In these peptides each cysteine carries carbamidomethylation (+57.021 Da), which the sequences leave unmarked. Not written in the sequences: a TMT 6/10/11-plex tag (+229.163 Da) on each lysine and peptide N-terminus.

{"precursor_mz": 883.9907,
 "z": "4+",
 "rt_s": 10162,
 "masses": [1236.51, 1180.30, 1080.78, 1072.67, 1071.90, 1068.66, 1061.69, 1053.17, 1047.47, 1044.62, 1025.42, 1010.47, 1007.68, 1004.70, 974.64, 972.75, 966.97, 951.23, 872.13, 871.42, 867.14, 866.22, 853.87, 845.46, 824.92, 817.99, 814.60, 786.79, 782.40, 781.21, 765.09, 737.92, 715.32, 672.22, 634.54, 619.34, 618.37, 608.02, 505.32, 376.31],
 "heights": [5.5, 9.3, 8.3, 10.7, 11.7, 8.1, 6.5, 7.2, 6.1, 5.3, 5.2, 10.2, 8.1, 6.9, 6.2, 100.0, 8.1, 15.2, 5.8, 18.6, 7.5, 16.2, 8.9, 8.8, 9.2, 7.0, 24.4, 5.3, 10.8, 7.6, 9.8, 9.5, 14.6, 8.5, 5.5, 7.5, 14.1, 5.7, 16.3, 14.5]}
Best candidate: KLENTGIEANVLCLESEISENILEK
Conf.: 99%
Calculated mass: 3531.9315 Da | Mass error: +0.6 ppm | Matched intensity: 59% | Backbone bonds with an ion: 15 of 24 | Source protein: Protein SCAF11 (SCAF11, Q99590) | Residues: 494-518 | Organism: Homo sapiens
Ion assignments: 376.31 -> y(1); 505.32 -> y(2); 608.02 -> b(7)++; 618.37 -> y(3); 619.34 -> y(3) isotope; 765.09 -> b(10)++; 814.60 -> b(11)++; 845.46 -> y(5); 871.42 -> b(12)++; 951.23 -> b(13)++; 972.75 -> b(22)+++; 974.64 -> y(6); 1007.68 -> b(14)++; 1044.62 -> b(5); 1061.69 -> y(7); 1071.90 -> b(15)++; 1180.30 -> b(17)++

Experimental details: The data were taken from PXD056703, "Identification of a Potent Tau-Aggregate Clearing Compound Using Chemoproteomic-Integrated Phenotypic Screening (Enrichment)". The sample under study is from Homo sapiens. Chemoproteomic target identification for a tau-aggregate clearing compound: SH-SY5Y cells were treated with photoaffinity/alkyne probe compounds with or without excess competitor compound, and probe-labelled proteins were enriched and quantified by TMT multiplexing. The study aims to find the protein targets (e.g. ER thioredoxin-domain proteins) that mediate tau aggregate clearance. The sample: strain: SH-SY5Y; material: cell lysate; extract: streptavidin enrichment of probe-labelled proteins. Protein cleavage by trypsin. Peptides were fragmented with CID and the spectra were recorded on Orbitrap Fusion Lumos. Fragment masses are of low resolution, good to about 0.5 m/z.